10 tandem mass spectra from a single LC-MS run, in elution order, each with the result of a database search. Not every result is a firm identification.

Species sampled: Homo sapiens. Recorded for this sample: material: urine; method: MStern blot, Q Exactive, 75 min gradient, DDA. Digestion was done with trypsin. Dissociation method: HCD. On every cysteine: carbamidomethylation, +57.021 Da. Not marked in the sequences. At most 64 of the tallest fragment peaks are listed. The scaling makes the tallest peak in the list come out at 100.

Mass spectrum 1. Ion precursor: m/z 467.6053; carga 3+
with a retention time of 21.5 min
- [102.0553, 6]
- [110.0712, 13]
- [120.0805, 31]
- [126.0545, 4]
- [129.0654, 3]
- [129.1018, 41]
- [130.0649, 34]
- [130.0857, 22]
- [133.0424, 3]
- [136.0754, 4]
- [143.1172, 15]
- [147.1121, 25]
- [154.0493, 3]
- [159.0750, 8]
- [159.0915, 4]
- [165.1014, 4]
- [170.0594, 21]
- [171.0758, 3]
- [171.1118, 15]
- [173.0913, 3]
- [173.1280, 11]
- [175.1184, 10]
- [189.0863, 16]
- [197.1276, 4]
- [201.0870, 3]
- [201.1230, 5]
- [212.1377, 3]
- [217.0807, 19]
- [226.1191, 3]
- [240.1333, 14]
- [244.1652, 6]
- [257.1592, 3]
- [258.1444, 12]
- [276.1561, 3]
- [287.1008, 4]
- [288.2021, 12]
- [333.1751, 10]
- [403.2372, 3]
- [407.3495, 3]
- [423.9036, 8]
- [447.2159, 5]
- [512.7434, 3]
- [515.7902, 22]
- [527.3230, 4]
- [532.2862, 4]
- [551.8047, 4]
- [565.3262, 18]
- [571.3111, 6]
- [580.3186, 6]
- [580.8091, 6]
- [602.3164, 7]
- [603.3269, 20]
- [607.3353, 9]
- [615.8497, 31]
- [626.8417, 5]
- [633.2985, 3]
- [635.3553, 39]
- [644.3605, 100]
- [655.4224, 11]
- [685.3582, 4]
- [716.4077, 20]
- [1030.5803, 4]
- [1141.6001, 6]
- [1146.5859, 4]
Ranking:
* LGTVIRKWNGEK (99%)
Molecular formula: C63H105N19O17
Precursor mass error: +0.3 ppm
Bond coverage: 9 of 11
Order not shown by the fragments: I5-K7
Fragment annotation:
y11^2+: 644.36
y1-H2O: 129.10
y11-H2O^2+: 635.36
y10^2+: 615.85
y1: 147.11
y1-NH3: 130.09
y8^2+: 515.79
y9^2+: 565.33
a2: 143.12
b2: 171.11
y2-H2O: 258.14
internal-TV-CO: 173.13
y3: 333.18
y10-NH3^2+: 607.34
internal-GT: 159.08
immonium E: 102.06
a3: 244.17
y4: 447.22
internal-TV: 201.12
immonium W: 159.09
y8: 1030.58
y5: 633.30
y2: 276.16

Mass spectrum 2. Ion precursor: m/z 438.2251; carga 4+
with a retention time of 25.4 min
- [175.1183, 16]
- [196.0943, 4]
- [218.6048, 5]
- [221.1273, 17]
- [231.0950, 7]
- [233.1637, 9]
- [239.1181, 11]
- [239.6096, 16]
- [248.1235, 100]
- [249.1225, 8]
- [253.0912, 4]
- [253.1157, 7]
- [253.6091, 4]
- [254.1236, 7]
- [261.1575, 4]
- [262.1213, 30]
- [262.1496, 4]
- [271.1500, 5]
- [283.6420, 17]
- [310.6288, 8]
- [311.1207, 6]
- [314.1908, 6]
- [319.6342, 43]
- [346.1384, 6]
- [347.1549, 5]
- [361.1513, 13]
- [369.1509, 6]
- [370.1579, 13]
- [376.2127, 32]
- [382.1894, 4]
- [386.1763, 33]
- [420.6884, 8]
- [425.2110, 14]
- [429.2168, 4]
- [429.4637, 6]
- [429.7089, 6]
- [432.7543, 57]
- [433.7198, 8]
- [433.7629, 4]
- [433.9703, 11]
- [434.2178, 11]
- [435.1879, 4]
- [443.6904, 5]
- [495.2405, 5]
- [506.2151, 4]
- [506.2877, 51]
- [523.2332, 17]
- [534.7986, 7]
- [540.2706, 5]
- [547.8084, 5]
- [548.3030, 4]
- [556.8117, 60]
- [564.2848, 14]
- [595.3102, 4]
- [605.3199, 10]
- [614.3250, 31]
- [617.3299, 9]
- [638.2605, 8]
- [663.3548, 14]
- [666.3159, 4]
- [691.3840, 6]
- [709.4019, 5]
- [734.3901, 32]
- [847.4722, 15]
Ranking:
* NRDHDTFLAVRYSR (99%)
Molecular formula: C75H116N26O23
Precursor mass error: +0.4 ppm
Bond coverage: 10 of 13
Order not shown by the fragments: N1-R2, A9-R11
Fragment annotation:
y9^2+: 556.81
y7^2+: 432.75
y8^2+: 506.29
b5^2+: 319.63
b3: 386.18
y6-NH3: 734.39
y6^2+: 376.21
y10^2+: 614.33
b4^2+: 262.12
b4: 523.23
internal-TF-CO: 221.13
y1: 175.12
y7-NH3: 847.47
y3: 425.21
y4-NH3: 564.28
y5-NH3: 663.35
b6^2+: 370.16
b6-H2O^2+: 361.15
precursor-NH3^4+: 433.97
precursor-NH3^4+ 13C: 434.22
y10-H2O^2+: 605.32
internal-FL-CO: 233.16
internal-TF: 249.12
precursor-H2O^4+: 433.72
b5: 638.26
b5-H2O^2+: 310.63
b2-NH3: 254.12
b4-H2O^2+: 253.12
b5-NH3^2+: 311.12
b3-NH3: 369.15
a4: 495.24
b2: 271.15
b7^2+: 443.69
y9-H2O^2+: 547.81
internal-DH: 253.09
y2: 262.15
internal-FL: 261.16
y9-NH3^2+: 548.30
b4-NH3^2+: 253.61

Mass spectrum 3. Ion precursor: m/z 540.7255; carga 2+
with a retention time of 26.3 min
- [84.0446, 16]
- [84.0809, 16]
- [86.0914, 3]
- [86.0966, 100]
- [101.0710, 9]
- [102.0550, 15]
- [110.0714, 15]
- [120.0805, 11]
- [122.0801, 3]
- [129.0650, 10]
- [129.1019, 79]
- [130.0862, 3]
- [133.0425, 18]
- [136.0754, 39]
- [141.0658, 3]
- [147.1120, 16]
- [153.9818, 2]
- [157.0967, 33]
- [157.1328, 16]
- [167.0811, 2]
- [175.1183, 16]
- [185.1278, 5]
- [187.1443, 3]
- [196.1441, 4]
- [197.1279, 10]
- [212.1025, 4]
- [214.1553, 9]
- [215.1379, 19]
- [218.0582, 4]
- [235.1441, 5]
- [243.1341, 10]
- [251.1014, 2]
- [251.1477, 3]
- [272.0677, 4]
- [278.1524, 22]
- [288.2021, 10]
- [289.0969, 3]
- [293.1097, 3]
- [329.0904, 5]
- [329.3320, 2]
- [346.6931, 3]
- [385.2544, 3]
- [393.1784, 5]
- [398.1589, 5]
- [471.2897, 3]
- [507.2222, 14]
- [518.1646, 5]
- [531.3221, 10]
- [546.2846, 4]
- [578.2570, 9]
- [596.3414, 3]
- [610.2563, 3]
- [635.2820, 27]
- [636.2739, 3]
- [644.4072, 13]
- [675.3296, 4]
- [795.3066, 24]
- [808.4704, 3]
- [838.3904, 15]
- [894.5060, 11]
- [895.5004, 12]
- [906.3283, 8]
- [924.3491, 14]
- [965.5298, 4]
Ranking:
* [Carbamyl]-LECGANDMK (99%)
Molecular formula: C41H69N13O17S2
Precursor mass error: -1.0 ppm
Bond coverage: 8 of 8
Order not shown by the fragments: none
Fragment annotation:
immonium L/I: 86.10
a1: 129.10
b1: 157.10
y6: 635.28
y7: 795.31
y2: 278.15
immonium C(cam): 133.04
y1: 147.11
immonium E-H2O: 84.04
immonium K-NH3: 84.08
immonium E: 102.06
y8: 924.35
y4: 507.22
internal-GA: 129.07
internal-GA-CO: 101.07
y5: 578.26
y3: 393.18
y7^2+: 398.16
internal-CG: 218.06
internal-CGA: 289.10
y1-NH3: 130.09

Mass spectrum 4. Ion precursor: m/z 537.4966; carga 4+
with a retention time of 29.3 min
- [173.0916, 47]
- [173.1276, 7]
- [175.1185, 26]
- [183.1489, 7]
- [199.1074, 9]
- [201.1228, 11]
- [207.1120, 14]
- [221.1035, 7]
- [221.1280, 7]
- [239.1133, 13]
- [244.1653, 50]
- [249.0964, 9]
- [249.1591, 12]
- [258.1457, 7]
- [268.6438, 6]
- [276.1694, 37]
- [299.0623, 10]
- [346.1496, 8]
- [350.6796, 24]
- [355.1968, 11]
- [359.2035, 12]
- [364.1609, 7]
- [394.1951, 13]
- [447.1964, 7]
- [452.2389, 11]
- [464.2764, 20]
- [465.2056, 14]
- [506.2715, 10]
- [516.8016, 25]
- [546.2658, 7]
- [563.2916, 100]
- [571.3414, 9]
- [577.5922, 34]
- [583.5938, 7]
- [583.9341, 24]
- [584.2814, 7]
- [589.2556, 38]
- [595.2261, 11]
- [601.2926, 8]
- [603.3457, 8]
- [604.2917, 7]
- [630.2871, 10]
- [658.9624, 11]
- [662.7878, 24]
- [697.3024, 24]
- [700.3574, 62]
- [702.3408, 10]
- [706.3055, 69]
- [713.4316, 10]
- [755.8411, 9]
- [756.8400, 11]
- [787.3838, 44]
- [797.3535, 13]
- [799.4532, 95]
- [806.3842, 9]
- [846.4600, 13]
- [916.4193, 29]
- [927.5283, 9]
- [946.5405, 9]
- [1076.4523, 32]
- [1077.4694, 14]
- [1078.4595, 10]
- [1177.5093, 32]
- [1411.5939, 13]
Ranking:
* ATPEHTVSFTCESHGFSPR (85%)
Molecular formula: C92H135N27O31S
Precursor mass error: +1.6 ppm
Bond coverage: 14 of 18
Order not shown by the fragments: A1-T2, P3-E4, H5-T6, S17-P18
Fragment annotation:
y5: 563.29
y12^2+: 706.31
y6: 700.36
b2: 173.09
y7: 787.38
y10^2+: 589.26
y9: 1076.45
y10: 1177.51
y8: 916.42
y1: 175.12
y12-H2O^2+: 697.30
y6^2+: 350.68
y11^2+: 662.79
internal-TPEH: 465.21
y14-H2O^2+: 797.35
y12: 1411.59
internal-HT: 239.11
y7^2+: 394.20
y3: 359.20
internal-TV: 201.12
y17^3+: 658.96
y4: 506.27
internal-TP: 199.11
y13^2+: 755.84
internal-PEH-H2O: 346.15
y15^3+: 583.59
internal-TV-CO: 173.13
internal-HT-H2O: 221.10
y5-NH3: 546.27
internal-PEH: 364.16

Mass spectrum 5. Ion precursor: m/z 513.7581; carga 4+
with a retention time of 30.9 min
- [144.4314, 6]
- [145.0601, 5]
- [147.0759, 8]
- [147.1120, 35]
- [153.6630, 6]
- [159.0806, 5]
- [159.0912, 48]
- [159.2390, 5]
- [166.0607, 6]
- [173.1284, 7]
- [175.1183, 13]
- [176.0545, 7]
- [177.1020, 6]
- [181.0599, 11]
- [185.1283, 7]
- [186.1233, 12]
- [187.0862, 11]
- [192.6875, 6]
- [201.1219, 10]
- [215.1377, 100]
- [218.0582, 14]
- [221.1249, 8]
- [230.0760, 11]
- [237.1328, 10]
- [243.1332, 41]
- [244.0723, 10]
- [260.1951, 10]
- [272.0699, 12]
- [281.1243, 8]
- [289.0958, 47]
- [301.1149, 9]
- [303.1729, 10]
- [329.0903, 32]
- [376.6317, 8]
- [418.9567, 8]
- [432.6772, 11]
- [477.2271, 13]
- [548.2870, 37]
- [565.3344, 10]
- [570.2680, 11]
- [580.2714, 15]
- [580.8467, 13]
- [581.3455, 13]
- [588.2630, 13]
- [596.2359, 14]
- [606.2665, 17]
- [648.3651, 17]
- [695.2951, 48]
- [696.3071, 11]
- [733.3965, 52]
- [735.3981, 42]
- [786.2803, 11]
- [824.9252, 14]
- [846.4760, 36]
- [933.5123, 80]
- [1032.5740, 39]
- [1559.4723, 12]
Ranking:
* LECGANDMKVSLGKCQLK as its M+1 isotope (90%)
Molecular formula: C84H147N25O28S3
Bond coverage: 10 of 17
Order not shown by the fragments: L1-E2, G4-M8, G13-K14, C15-Q16
Fragment annotation:
a2: 215.14
y8: 933.51
y6: 733.40
internal-CQ: 289.10
b2: 243.13
y9: 1032.57
y4: 548.29
y7: 846.48
y1: 147.11
y15^2+: 824.93
internal-CG: 218.06
y10^2+ 13C: 581.35
y10^2+: 580.85
internal-GK: 186.12
internal-ND: 230.08
internal-SL: 201.12
y2: 260.20
internal-AND: 301.11
internal-SL-CO: 173.13

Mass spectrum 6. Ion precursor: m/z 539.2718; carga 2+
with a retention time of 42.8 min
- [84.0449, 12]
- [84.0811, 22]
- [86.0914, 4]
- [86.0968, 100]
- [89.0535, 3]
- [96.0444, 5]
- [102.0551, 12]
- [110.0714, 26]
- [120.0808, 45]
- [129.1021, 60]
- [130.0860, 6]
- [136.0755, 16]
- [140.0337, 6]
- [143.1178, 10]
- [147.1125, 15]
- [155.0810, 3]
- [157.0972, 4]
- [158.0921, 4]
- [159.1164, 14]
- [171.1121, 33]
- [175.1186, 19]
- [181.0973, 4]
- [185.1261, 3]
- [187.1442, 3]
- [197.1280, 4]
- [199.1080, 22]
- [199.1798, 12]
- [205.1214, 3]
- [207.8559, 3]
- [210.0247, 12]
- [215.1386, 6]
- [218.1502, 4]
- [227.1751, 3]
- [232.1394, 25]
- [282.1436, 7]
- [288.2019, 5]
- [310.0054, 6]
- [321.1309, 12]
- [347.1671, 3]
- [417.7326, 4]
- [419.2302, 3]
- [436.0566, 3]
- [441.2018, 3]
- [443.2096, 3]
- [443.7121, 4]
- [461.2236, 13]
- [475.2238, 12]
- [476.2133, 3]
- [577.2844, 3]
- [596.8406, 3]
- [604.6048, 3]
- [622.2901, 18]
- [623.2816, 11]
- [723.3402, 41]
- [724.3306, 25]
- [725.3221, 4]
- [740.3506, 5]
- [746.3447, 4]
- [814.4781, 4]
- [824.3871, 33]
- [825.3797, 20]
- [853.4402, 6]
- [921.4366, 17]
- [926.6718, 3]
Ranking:
* [Carbamyl]-IPTTFENGR (99%)
Molecular formula: C46H72N14O16
Precursor mass error: +3.7 ppm
Bond coverage: 7 of 8
Order not shown by the fragments: E6-N7
Fragment annotation:
immonium L/I: 86.10
a1: 129.10
immonium F: 120.08
y6: 723.34
internal-PT-CO: 171.11
y7: 824.39
y2: 232.14
internal-PT: 199.11
y1: 175.12
y5: 622.29
y8: 921.44
y8^2+: 461.22
immonium E: 102.06
y4: 475.22
immonium E-H2O: 84.04
internal-PT-H2O: 181.10
b1: 157.10
y1-NH3: 158.09

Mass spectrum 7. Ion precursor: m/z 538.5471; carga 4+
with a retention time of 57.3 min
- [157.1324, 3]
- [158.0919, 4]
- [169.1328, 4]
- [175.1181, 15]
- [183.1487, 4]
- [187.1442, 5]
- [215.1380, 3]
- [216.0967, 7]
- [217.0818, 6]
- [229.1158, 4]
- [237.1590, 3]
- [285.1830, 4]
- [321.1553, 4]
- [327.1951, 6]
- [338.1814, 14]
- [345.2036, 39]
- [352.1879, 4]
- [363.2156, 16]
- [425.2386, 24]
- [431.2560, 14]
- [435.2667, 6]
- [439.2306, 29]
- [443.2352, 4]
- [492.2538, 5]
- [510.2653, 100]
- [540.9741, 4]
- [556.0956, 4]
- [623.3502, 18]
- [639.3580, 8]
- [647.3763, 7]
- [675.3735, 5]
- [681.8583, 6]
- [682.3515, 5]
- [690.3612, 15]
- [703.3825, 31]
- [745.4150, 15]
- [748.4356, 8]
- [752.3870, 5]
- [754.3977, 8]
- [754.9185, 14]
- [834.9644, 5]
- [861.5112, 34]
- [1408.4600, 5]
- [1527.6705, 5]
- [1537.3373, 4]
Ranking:
* [Acetyl]-M[Oxidation]LLDIKTRLEQEIATYR (90%)
Molecular formula: C94H159N25O30S
Precursor mass error: +8.7 ppm
Bond coverage: 8 of 16
Order not shown by the fragments: M1-D4, I5-K6, T7-Q11
Fragment annotation:
y4: 510.27
y3: 439.23
y5: 623.35
y1: 175.12
y11^2+: 690.36
y12-H2O^2+: 745.42
y2: 338.18
y11-NH3^2+: 681.86
y6: 752.39
y4-H2O: 492.25
y2-NH3: 321.16
y13^3+: 540.97
y1-NH3: 158.09
internal-LD: 229.12

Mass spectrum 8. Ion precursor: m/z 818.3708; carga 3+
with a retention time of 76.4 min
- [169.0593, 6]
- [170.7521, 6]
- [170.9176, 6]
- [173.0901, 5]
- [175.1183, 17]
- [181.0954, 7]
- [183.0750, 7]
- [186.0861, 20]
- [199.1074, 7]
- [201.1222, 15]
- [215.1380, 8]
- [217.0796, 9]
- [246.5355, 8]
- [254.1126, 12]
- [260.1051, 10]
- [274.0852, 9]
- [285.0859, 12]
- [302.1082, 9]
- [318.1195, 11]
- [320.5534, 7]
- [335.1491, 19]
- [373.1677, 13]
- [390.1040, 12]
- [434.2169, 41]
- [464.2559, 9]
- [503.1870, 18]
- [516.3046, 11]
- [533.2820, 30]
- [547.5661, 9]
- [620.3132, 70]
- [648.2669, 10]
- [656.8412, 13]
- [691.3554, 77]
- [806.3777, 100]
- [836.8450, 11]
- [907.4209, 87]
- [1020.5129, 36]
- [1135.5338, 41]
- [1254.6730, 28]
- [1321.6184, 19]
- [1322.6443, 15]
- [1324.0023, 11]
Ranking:
* GQWGTVCDNLWDLTDASVVCR as its M+1 isotope (85%)
* GQWGTVCDN[Deamidated]LWDLTDASVVCR (5%)
Molecular formula: C104H158N30O35S2
Bond coverage: 12 of 20
Order not shown by the fragments: G1-Q2, W3-L10
Fragment annotation, taking the likeliest candidate:
y7: 806.38
y8: 907.42
y6: 691.36
y5: 620.31
y10: 1135.53
y3: 434.22
y9: 1020.51
y4: 533.28
b2: 186.09
y2: 335.15
y11: 1321.62
internal-CDNL: 503.19
y1: 175.12
internal-TV: 201.12
internal-DASV: 373.17
internal-CDN: 390.10
y2-NH3: 318.12
internal-VC: 260.11
internal-TD: 217.08
internal-LT: 215.14
b2-NH3: 169.06

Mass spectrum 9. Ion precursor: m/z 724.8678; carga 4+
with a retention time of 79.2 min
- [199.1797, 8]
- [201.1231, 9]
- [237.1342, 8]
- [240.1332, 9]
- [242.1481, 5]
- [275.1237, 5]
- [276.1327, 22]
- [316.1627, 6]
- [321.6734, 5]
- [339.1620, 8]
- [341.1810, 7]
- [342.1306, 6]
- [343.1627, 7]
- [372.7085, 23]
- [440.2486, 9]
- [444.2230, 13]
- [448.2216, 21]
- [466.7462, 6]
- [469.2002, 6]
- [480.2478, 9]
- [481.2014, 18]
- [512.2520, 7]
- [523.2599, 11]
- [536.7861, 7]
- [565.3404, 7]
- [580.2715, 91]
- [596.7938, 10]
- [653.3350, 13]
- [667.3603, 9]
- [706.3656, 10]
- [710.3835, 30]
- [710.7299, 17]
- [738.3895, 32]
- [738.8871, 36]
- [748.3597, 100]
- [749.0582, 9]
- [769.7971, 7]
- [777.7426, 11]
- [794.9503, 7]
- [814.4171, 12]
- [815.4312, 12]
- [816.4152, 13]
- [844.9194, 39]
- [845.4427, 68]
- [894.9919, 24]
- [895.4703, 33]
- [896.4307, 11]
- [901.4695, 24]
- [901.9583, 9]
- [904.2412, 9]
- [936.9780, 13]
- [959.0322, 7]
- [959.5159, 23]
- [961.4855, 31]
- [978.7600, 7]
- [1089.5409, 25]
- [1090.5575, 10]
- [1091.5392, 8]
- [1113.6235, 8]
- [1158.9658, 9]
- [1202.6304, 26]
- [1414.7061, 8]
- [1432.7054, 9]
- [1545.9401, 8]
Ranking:
* HVEDVPAFQALGSLNDLQFFRYNSK as its M+1 isotope (90%)
Molecular formula: C132H195N35O39
Bond coverage: 15 of 24
Order not shown by the fragments: H1-V2, E3-D4, S13-D16, R21-K25
Fragment annotation:
b7: 748.36
b5: 580.27
y14^2+: 844.92
y7: 961.49
y9: 1202.63
y8: 1089.54
y15^2+: 901.47
internal-FQ: 276.13
b8^2+: 448.22
b4: 481.20
internal-PAFQ: 444.22
y16^2+: 936.98
y13^2+: 816.42
y6: 814.42
y5: 667.36
internal-SL: 201.12
b6^2+: 339.16
b2: 237.13
internal-LND: 343.16
b9^2+: 512.25
internal-PAF: 316.16
internal-LQ: 242.15

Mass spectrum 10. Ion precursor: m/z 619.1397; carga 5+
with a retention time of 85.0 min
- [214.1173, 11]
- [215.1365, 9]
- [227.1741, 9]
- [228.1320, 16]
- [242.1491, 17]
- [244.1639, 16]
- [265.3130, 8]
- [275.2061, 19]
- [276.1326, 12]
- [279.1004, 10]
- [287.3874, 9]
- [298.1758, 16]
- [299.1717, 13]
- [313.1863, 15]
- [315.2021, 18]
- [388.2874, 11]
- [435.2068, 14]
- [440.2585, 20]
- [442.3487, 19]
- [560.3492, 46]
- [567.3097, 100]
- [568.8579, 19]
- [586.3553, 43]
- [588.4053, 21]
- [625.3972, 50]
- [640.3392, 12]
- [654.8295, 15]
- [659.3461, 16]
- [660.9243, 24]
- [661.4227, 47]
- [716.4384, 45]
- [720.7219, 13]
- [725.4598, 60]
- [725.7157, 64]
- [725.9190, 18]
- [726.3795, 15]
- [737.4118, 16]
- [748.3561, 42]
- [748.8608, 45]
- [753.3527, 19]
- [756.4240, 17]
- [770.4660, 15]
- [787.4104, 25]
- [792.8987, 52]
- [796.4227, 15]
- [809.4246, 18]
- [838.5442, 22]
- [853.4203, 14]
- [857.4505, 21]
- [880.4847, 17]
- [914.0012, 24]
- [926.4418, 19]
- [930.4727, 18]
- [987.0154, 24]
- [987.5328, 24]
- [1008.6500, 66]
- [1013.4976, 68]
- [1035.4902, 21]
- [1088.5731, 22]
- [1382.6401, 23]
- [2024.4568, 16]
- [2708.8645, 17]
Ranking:
* IADSKDHVFPVNDGFQALQGIIHSILKK as its M+1 isotope (80%)
* IADSKDHVFPVNDGFQ[Deamidated]ALQGIIHSILKK (5%)
The extra dalton could be deamidation or an isotope peak.
Fragment annotation, taking the likeliest candidate:
b9: 1013.50
y9: 1008.65
y6: 725.46
y11^2+: 625.40
y12^2+ 13C: 661.42
y10-NH3^2+: 560.35
b14^2+ 13C: 748.86
y13-NH3^2+: 716.44
b14^2+: 748.36
y12^2+: 660.92
y7: 838.54
y5: 588.41
y2: 275.21
y10^2+: 568.86
internal-QAL: 313.19
internal-LQG: 299.17
y3: 388.29